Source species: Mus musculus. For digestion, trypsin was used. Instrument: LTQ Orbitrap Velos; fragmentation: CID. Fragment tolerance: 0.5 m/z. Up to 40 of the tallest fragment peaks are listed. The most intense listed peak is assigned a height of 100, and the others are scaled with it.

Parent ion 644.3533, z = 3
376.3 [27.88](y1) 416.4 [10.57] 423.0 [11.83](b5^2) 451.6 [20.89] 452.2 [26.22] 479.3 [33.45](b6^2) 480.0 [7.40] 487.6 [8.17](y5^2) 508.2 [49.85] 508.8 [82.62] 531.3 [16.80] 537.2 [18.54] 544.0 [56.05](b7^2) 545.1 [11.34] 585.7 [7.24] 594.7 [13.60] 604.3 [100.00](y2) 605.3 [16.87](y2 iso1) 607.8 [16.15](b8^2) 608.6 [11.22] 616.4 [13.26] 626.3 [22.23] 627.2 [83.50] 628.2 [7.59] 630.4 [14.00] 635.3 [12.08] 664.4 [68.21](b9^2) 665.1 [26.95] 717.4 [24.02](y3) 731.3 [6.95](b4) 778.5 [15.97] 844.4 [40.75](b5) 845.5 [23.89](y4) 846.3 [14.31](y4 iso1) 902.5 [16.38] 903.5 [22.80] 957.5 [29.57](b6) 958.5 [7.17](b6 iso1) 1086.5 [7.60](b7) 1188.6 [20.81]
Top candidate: [+229.1629]-EADWILEQLC[+125.0477]K[+229.1629], secure
Cleavages seen: 7 of 10; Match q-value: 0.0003; Protein's organism: Mus musculus